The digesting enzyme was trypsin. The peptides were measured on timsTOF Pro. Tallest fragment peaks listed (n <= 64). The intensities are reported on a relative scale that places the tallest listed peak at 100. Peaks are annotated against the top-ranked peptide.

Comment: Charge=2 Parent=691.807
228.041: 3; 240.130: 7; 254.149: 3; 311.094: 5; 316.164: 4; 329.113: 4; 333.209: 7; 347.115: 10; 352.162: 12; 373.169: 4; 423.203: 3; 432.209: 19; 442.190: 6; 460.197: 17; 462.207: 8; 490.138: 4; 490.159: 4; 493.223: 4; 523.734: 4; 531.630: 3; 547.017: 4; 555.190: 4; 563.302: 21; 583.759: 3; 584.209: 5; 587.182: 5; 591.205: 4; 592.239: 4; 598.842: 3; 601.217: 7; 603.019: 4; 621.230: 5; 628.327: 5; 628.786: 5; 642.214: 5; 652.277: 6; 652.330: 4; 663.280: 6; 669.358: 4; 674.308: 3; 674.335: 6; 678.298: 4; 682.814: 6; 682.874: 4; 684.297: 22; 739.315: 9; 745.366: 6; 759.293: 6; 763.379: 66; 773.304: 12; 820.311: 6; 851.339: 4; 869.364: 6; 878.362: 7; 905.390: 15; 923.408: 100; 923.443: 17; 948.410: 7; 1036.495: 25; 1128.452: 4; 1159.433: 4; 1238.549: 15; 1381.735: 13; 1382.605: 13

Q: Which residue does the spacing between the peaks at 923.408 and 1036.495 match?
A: Subtraction gives 113.087, which matches the residue mass of leucine or isoleucine (L/I) (113.084).

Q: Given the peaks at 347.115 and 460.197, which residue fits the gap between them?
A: Observed 113.082, residue mass 113.084, matched to leucine or isoleucine (L/I).

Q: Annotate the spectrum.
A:
m/z 333.209: y3
m/z 563.302: y5
m/z 763.379: y7
m/z 923.408: y8
m/z 462.207: y8(2+)
m/z 1036.495: y9
m/z 1238.549: y11
m/z 347.115: b4
m/z 460.197: b5
m/z 820.311: b8
m/z 674.335: y6-H2O
m/z 745.366: y7-H2O
m/z 905.390: y8-H2O
m/z 329.113: b4-H2O
m/z 442.190: b5-H2O
m/z 432.209: a5
m/z 1382.605: prec
m/z 373.169: int GSDL
m/z 490.159: int C(+57.02)AEE

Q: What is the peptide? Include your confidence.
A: SGSDLC(+57.02)AEETSVK 99%

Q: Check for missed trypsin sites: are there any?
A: None were missed.

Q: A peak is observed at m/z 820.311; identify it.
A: m/z 820.311 corresponds to b8, i.e. the first 8 residues (SGSDLCAE), charge 1+.

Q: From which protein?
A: Uncharacterized protein LOC113082904 (LOC113082904, A0A6P6NPD2, Carassius auratus), residues 583 to 595 (not unique: other genes encoding it, 18).